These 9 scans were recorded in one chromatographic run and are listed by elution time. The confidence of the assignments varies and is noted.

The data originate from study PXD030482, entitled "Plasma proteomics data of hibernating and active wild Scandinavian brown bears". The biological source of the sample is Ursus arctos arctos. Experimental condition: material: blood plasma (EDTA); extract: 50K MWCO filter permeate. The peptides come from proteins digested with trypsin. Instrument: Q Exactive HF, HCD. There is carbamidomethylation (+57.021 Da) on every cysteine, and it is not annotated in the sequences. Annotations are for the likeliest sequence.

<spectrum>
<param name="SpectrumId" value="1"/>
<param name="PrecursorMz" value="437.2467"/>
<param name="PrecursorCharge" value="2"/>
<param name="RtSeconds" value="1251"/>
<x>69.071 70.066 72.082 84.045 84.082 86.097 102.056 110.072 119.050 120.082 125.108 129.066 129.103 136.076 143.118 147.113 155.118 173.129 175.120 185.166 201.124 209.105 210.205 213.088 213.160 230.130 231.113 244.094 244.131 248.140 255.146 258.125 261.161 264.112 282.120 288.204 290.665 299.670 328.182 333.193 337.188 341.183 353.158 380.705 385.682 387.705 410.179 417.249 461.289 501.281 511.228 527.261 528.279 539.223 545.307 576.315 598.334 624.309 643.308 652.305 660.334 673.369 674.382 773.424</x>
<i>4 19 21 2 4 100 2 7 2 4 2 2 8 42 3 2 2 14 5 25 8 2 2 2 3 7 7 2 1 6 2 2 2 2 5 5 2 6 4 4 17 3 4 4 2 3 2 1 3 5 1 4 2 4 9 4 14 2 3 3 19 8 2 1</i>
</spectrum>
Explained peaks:
m/z 86.097: Imm-L/I
m/z 70.066: Imm-P
m/z 337.188: y5 2+
m/z 173.129: a2
m/z 673.369: y5
m/z 129.103: y1-H2O
m/z 201.124: b2
m/z 527.261: internal-PDKW
m/z 333.193: y2
m/z 84.082: Imm-K-NH3
m/z 576.315: y4
m/z 380.705: y6 2+
m/z 328.182: y5-H2O 2+
m/z 341.183: internal-PDK
m/z 461.289: y3
m/z 213.088: internal-PD
m/z 147.113: y1
m/z 244.131: internal-DK
Peptide call: LSPDKWK (prob. 0.85)

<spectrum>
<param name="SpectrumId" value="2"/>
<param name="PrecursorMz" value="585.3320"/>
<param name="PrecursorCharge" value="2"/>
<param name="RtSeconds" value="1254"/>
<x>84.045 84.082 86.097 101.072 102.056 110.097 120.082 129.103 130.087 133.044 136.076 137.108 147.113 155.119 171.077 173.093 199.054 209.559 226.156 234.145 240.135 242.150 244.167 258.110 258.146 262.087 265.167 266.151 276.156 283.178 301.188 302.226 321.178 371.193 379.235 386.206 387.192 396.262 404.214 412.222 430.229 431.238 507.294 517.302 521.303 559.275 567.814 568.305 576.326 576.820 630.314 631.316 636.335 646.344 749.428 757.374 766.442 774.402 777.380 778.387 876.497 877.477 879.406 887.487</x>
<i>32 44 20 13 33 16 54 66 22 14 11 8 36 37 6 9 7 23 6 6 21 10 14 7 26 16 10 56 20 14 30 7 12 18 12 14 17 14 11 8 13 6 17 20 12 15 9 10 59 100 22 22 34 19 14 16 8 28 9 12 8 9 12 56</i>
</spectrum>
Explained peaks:
m/z 576.820: prec-NH3 2+
m/z 129.103: y1-H2O
m/z 576.326: prec-H2O 2+
m/z 266.151: b2-NH3
m/z 887.487: y7
m/z 84.082: Imm-K-NH3
m/z 147.113: y1
m/z 636.335: b5-NH3
m/z 102.056: Imm-E
m/z 84.045: Imm-E-H2O
m/z 774.402: y6
m/z 258.146: y2-H2O
m/z 130.087: y1-NH3
m/z 517.302: y4
m/z 86.097: Imm-L/I
m/z 276.156: y2
m/z 646.344: y5
m/z 371.193: internal-LQE
m/z 387.192: y3-NH3
m/z 507.294: b4-NH3
m/z 757.374: y6-NH3
m/z 749.428: b6-NH3
m/z 283.178: b2
m/z 396.262: b3
m/z 386.206: y3-H2O
m/z 101.072: Imm-Q
m/z 379.235: b3-NH3
m/z 404.214: y3
m/z 265.167: b2-H2O
m/z 242.150: internal-LQ
m/z 877.477: b7-NH3
m/z 876.497: b7-H2O
m/z 766.442: b6
m/z 258.110: internal-QE
Peptide call: [Delta:H(2)C(2)]-QKLQELQEK (prob. 0.75)

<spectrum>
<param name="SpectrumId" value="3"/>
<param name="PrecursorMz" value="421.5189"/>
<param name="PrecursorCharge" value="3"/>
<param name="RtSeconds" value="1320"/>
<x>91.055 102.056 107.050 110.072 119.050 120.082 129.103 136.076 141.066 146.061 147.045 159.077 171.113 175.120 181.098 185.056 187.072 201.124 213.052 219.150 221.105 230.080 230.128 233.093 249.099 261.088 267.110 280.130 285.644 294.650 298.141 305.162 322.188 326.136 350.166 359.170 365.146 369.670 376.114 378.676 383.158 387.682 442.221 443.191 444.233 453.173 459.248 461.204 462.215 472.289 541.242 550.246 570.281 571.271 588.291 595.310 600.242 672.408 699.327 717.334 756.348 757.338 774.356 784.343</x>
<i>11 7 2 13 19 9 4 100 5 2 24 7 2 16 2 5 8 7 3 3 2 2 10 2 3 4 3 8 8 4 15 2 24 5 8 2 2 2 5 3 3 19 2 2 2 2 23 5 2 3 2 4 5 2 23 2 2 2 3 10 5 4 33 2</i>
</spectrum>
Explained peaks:
m/z 136.076: Imm-Y
m/z 774.356: y6
m/z 322.188: y2
m/z 588.291: y4
m/z 459.248: y3
m/z 387.682: y6 2+
m/z 175.120: y1
m/z 110.072: Imm-H
m/z 717.334: y5
m/z 230.128: y3 2+
m/z 120.082: Imm-F
m/z 350.166: y5-H2O 2+
m/z 285.644: y4-H2O 2+
m/z 187.072: internal-GE
m/z 159.077: internal-GE-CO
m/z 102.056: Imm-E
m/z 376.114: b3
m/z 326.136: internal-N[Ammonia-loss]DL
m/z 185.056: internal-N[Ammonia-loss]D-CO
m/z 570.281: y4-H2O
m/z 756.348: y6-H2O
m/z 294.650: y4 2+
m/z 261.088: b2
m/z 550.246: y9 2+
m/z 249.099: internal-EH-H2O
m/z 213.052: internal-N[Ammonia-loss]D
m/z 383.158: internal-N[Ammonia-loss]DLG
m/z 378.676: y6-H2O 2+
m/z 267.110: internal-EH
m/z 699.327: y5-H2O
m/z 442.221: y3-NH3
m/z 305.162: y2-NH3
m/z 453.173: internal-GEEH
m/z 171.113: internal-LG
m/z 359.170: y5 2+
m/z 541.242: y9-H2O 2+
m/z 233.093: a2
Peptide call: YN[Ammonia-loss]DLGEEHFR (prob. 0.75)

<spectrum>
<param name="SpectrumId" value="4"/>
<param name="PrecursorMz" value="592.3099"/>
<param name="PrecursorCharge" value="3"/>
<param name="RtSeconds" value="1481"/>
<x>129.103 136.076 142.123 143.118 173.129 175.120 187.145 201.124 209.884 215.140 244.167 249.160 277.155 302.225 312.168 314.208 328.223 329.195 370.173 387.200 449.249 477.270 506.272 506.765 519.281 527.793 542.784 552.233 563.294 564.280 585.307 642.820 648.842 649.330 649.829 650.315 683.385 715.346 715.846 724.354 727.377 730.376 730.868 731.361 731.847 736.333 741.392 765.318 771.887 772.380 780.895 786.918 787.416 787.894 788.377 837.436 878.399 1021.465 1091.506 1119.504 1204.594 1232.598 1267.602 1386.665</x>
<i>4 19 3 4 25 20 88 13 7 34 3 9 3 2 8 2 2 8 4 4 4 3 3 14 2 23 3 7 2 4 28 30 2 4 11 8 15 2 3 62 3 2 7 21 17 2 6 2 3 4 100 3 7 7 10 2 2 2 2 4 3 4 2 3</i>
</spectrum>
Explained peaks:
m/z 780.895: y14 2+
m/z 187.145: a2
m/z 724.354: y13 2+
m/z 215.140: b2
m/z 642.820: y12 2+
m/z 585.307: y11 2+
m/z 175.120: y1
m/z 136.076: Imm-Y
m/z 249.160: internal-IY-CO
m/z 741.392: y7
m/z 449.249: y8 2+
m/z 772.380: y14-NH3 2+
m/z 370.173: y3-NH3
m/z 387.200: y3
m/z 715.846: y13-NH3 2+
m/z 771.887: y14-H2O 2+
m/z 277.155: internal-IY
m/z 328.223: b3
m/z 1267.602: y12-NH3
m/z 715.346: y13-H2O 2+
m/z 837.436: y15 2+
Peptide call: TLIYDGNTRPSGIPDR (prob. 0.75)

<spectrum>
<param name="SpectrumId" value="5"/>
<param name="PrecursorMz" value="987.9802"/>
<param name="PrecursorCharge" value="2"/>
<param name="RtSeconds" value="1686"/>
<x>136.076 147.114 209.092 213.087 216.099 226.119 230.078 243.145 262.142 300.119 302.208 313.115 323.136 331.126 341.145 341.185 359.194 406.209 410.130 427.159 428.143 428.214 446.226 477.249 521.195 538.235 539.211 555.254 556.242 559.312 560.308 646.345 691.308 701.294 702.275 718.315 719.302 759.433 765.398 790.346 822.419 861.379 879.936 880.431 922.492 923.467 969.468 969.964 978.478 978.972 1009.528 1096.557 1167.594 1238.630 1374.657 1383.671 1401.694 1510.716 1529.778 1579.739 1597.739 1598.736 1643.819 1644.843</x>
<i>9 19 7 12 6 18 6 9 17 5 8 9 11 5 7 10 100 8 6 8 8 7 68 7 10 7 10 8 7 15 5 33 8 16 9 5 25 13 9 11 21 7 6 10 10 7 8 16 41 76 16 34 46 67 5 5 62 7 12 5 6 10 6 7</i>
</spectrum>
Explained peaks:
m/z 359.194: y3
m/z 978.972: prec-NH3 2+
m/z 446.226: y4
m/z 1238.630: y12
m/z 1401.694: y13
m/z 1167.594: y11
m/z 978.478: prec-H2O 2+
m/z 1096.557: y10
m/z 646.345: y6
m/z 719.302: b6-NH3
m/z 822.419: y15 2+
m/z 147.114: y1
m/z 262.142: y2
m/z 1009.528: y9
m/z 559.312: y5
m/z 759.433: y7
m/z 1529.778: y14
m/z 213.087: internal-PD
m/z 790.346: b7-NH3
m/z 1598.736: b15-NH3
m/z 880.431: y16 2+ M+1
m/z 341.185: y3-H2O
m/z 922.492: y8
m/z 765.398: y14 2+
m/z 313.115: b3-H2O
m/z 243.145: internal-NK
m/z 136.076: Imm-Y
m/z 428.143: b4-NH3
m/z 427.159: b4-H2O
m/z 555.254: b5-H2O
m/z 406.209: internal-NKY
m/z 428.214: y4-H2O
m/z 1510.716: b14-H2O
m/z 861.379: b8-NH3
m/z 477.249: internal-NKYA
m/z 556.242: b5-NH3
m/z 1597.739: b15-H2O
m/z 230.078: internal-N[Deamidated]N
m/z 216.099: b2
m/z 1643.819: y15
m/z 879.936: y16 2+
m/z 1383.671: y13-H2O
m/z 300.119: internal-SPD
m/z 718.315: b6-H2O
m/z 331.126: b3
Peptide call: QSN[Deamidated]NKYAASSYLSLSPDK isolated at M+1 (prob. 0.90)

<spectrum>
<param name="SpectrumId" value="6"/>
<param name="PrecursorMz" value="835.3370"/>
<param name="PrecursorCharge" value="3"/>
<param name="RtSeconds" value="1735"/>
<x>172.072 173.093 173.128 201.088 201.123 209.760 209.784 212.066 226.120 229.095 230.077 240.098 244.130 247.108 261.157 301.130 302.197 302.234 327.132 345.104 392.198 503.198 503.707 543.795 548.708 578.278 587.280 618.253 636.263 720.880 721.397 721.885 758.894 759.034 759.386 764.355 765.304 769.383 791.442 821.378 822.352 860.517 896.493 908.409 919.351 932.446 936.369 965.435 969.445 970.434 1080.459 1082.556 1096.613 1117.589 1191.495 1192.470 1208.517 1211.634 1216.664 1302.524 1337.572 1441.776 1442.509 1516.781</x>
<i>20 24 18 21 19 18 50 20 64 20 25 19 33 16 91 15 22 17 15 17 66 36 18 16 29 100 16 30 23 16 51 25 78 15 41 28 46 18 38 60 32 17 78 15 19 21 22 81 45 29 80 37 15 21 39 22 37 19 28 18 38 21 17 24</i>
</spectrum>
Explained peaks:
m/z 578.278: y4
m/z 261.157: y2
m/z 965.435: y8
m/z 1080.459: y9
m/z 392.198: y3
m/z 821.378: y6
m/z 765.304: b6
m/z 1191.495: y10-NH3
m/z 1337.572: y11
m/z 1208.517: y10
m/z 244.130: y2-NH3
m/z 618.253: b5-H2O
m/z 548.708: b9 2+
m/z 764.355: y5
m/z 230.077: b2
m/z 173.093: internal-AE-CO
m/z 636.263: b5
m/z 936.369: b8
m/z 201.088: internal-AE
m/z 172.072: internal-GN
m/z 212.066: b2-H2O
m/z 919.351: b8-NH3
m/z 345.104: b3
m/z 908.409: y7
Peptide call: DNDKYEGNCAEQDGSGWWMNK (prob. 0.99)

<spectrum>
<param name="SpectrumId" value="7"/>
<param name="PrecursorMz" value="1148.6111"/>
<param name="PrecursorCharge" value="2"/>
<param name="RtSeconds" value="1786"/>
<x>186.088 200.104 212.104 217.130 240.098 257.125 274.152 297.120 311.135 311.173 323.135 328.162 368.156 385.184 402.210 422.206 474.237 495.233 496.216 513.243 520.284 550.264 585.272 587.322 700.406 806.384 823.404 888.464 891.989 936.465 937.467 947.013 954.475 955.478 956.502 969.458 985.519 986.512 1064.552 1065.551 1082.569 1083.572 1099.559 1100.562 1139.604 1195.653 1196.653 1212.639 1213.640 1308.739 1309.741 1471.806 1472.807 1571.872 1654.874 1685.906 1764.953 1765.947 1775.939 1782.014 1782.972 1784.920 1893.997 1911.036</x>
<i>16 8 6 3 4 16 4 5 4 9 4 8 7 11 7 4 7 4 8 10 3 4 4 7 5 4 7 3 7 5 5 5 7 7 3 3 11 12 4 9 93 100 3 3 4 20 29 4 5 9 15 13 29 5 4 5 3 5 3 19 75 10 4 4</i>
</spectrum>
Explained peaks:
m/z 1083.572: b10-H2O
m/z 1082.569: y9
m/z 1196.653: b11-H2O
m/z 1195.653: y10
m/z 186.088: b2
m/z 257.125: b3
m/z 385.184: b4
m/z 985.519: y8
m/z 513.243: b5
m/z 1065.551: y9-NH3
m/z 496.216: b5-NH3
m/z 200.104: internal-QA
m/z 328.162: internal-QAQ
m/z 368.156: b4-NH3
m/z 240.098: b3-NH3
m/z 1064.552: y9-H2O
m/z 495.233: b5-H2O
m/z 1139.604: prec-H2O 2+
m/z 888.464: y7
m/z 520.284: y4
Peptide call: GQAQQLNVYVLPPPRDEMIK (prob. 0.40)

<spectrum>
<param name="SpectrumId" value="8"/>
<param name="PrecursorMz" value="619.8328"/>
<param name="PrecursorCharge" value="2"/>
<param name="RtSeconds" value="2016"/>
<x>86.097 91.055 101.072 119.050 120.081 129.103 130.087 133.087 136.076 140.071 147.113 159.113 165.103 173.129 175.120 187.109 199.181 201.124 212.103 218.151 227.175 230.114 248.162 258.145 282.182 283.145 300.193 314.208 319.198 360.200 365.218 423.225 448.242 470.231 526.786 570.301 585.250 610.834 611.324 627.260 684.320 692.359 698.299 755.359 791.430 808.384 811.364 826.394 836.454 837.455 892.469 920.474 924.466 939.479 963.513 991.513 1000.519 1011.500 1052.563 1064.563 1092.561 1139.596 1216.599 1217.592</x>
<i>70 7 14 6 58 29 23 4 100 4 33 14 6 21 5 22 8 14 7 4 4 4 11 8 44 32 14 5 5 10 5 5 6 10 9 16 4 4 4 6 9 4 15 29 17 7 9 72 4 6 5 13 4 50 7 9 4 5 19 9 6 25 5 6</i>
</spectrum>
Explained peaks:
m/z 826.394: y8
m/z 86.097: Imm-L/I
m/z 939.479: y9
m/z 282.182: b3-H2O
m/z 147.113: y1
m/z 129.103: y1-H2O
m/z 755.359: y7
m/z 1139.596: y11
m/z 130.087: y1-NH3
m/z 187.109: b2
m/z 173.129: internal-SL-CO
m/z 1052.563: y10
m/z 791.430: b8
m/z 570.301: y11 2+
m/z 201.124: internal-SL
m/z 159.113: a2
m/z 300.193: b3
m/z 920.474: b9
m/z 248.162: y2
m/z 991.513: b10
m/z 526.786: y10 2+
m/z 684.320: y6
m/z 1064.563: a11
m/z 199.181: internal-LL-CO
m/z 963.513: a10
m/z 808.384: y8-H2O
m/z 1092.561: b11
m/z 448.242: y4
m/z 319.198: y3
m/z 314.208: internal-SLL
m/z 611.324: prec-NH3 2+
m/z 227.175: internal-LL
m/z 585.250: y5
m/z 610.834: prec-H2O 2+
Peptide call: VSLLAAVDEATK plus a sodium ion in place of a proton (+21.982 Da), site not determined (prob. 0.90)

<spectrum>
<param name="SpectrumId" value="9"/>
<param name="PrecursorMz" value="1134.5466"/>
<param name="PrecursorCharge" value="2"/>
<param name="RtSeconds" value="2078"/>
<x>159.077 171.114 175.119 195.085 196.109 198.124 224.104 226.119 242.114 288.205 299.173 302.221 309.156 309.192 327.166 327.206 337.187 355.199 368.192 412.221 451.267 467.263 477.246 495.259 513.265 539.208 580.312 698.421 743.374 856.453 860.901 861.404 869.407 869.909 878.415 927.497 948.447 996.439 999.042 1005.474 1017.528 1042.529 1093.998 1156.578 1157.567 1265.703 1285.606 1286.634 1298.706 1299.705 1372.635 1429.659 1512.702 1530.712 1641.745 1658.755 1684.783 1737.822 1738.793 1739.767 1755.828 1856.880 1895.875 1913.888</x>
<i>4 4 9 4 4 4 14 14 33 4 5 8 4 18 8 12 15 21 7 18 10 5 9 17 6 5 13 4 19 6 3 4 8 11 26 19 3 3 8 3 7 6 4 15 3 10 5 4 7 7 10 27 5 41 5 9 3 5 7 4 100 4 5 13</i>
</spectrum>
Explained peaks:
m/z 1755.828: y15
m/z 1530.712: y13
m/z 242.114: b3
m/z 1429.659: y12
m/z 878.415: y15 2+
m/z 355.199: b4
m/z 927.497: y7
m/z 743.374: y5
m/z 412.221: b5
m/z 495.259: b6-H2O
m/z 337.187: b4-H2O
m/z 1156.578: y9
m/z 224.104: b3-H2O
m/z 226.119: internal-PQ
m/z 1913.888: y17
m/z 580.312: y4
m/z 327.206: a4
m/z 869.909: y15-NH3 2+
m/z 451.267: y3
m/z 1372.635: y11
m/z 175.119: y1
m/z 1658.755: y14
m/z 327.166: internal-TPQ
m/z 869.407: y15-H2O 2+
m/z 1738.793: y15-NH3
m/z 513.265: b6
m/z 856.453: y6
m/z 1042.529: y8
m/z 1895.875: y17-H2O
m/z 1285.606: y10
m/z 1641.745: y14-NH3
m/z 1737.822: y15-H2O
m/z 1512.702: y13-H2O
m/z 159.077: internal-GT
m/z 1856.880: y16
m/z 288.205: y2
m/z 171.114: internal-LG
m/z 309.156: internal-TPQ-H2O
m/z 198.124: internal-PQ-CO
m/z 1005.474: y18-NH3 2+
m/z 948.447: y17-H2O 2+
Peptide call: [Delta:H(2)C(2)]-GGTLGTPQTGSENDALYEYLR (prob. 0.75)